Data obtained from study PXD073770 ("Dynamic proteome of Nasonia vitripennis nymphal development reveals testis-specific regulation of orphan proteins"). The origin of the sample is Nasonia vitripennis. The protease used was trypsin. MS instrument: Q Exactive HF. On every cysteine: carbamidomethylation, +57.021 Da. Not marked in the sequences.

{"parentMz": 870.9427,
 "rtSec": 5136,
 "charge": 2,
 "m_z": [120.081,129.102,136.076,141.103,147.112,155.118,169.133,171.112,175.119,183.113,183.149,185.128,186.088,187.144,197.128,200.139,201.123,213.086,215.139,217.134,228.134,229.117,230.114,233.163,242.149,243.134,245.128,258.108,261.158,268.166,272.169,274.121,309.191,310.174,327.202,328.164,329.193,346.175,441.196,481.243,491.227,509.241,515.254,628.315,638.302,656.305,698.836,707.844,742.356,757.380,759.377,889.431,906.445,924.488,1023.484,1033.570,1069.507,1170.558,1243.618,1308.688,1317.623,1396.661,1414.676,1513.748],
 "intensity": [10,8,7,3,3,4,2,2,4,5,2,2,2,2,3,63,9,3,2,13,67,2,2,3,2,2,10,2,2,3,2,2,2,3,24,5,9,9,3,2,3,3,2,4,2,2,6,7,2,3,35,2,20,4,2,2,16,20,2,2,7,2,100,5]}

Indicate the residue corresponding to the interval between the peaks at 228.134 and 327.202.
For a gap of 99.068, the match is valine (V), with residue mass 99.068.

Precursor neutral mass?
(m/z − 1.00728) × 2 = 1739.871 Da.

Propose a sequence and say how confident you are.
NIVPFTYFPFGEGPR - 0.99

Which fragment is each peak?
y12 1414.68
b2 228.13
a2 200.14
y7 759.38
b3 327.20
y10 1170.56
y8 906.45
y9 1069.51
int PF-CO 217.13
F immonium 120.08
int PF 245.13
int PFT 346.18
y3 329.19
y11 1317.62
Y immonium 136.08
y12++ 707.84
y12-H2O++ 698.84
int PFT-H2O 328.16
y13 1513.75
y1 175.12
int PFTY 509.24
y13++ 757.38
int VP 197.13
b3-NH3 310.17
int PFTYF 656.31
y12-H2O 1396.66
int VP-CO 169.13
y7-NH3 742.36
y5 515.25
b3-H2O 309.19
y2 272.17